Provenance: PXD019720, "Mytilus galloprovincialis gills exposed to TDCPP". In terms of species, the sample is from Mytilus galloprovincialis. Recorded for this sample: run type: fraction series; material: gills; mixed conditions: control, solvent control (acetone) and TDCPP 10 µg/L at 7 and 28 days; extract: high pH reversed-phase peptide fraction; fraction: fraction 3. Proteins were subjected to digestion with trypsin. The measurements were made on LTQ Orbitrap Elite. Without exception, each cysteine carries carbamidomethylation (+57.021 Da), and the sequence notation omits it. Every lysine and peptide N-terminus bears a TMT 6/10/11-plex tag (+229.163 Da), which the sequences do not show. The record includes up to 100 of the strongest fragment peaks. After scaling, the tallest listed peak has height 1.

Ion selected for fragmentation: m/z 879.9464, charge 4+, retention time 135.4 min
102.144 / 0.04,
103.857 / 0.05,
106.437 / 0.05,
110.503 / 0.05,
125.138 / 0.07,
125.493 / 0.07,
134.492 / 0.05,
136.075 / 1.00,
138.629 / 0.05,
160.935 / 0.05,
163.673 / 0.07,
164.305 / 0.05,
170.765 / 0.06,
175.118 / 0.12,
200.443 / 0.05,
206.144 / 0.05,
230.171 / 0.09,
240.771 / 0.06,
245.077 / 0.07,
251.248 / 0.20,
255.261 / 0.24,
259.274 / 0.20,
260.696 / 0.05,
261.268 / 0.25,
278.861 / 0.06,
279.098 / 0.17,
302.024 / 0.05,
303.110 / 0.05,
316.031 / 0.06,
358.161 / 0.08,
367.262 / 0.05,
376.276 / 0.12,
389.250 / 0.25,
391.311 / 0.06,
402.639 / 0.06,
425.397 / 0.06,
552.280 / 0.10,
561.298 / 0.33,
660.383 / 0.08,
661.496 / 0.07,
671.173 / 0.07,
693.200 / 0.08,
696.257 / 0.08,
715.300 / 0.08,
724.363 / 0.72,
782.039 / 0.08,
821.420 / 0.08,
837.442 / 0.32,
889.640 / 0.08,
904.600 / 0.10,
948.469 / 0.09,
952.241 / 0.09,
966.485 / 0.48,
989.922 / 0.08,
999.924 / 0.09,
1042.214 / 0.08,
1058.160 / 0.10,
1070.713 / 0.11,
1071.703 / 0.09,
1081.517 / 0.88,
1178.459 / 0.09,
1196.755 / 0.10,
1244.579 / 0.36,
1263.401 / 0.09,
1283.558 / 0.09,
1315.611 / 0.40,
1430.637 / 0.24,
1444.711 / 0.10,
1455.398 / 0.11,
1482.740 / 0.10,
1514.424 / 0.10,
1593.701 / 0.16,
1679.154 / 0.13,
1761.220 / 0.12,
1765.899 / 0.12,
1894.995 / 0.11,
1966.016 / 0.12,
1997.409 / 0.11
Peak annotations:
* 175.118 = y1 +R
* 389.250 = y3 +TI
* 561.298 = y5 +GD
* 724.363 = y6 +Y
* 837.442 = y7 +I
* 966.485 = y8 +E
* 1081.517 = y9 +D
* 1244.579 = y10 +Y
* 1315.611 = y11 +A
* 1430.637 = y12 +D
* 1593.701 = y13 +Y
* 1070.713 = b5
* 948.469 = y8-H2O
* 245.077 = int. DE
* 279.098 = int. YD
* 358.161 = int. DEI
* 136.075 = imm Y
* 230.171 = whole tag
Proposed sequence: KVIRDPNQADAGAEYDAYDEIYGDTIR (confidence 90%)
Monoisotopic mass: 3515.7574 Da
Mass error: -0.3 ppm
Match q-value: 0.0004
Organism: Mytilus galloprovincialis
Precursor neutral mass: 3515.756 Da